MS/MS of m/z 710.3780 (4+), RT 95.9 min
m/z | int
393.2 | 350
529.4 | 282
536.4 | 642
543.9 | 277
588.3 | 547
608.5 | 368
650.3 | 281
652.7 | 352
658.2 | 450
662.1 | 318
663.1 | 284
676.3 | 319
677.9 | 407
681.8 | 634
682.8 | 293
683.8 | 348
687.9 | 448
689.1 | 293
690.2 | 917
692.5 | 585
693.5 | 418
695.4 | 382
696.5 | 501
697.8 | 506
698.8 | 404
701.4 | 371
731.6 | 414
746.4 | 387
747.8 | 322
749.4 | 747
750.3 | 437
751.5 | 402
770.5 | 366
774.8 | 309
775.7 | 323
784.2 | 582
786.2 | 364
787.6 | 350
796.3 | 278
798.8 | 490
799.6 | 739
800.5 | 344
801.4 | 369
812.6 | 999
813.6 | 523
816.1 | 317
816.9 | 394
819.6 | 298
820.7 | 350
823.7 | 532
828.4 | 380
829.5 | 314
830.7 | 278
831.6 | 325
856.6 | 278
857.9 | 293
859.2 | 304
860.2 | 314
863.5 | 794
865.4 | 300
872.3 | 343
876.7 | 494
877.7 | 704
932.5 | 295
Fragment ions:
m/z 393.2: y3
m/z 543.9: b11++
m/z 690.2: b13++
m/z 692.5: y6
m/z 749.4: y7
m/z 750.3: y7 isotope
m/z 784.2: b15++
m/z 812.6: y15++
m/z 932.5: b18++
Match: GTGKWTAISALEYGMPVTLIGEAVFAR, probability 0.90
Intensity explained: 19% | Cleavages seen: 8 of 26 | Protein match: 6-phosphogluconate dehydrogenase, decarboxylating (Pgd, Q9DCD0) | Species: Mus musculus | Observed mass: 2837.483 Da | Residues the ladder does not order: G1-L11, G14-M15, P16-T18, E22-V24, F25-R27

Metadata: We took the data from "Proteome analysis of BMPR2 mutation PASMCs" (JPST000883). Sample source (organism): Mus musculus. Protease for the digest: trypsin. Measured on Orbitrap Fusion ETD. Expect fragment mass errors of up to 0.5 m/z.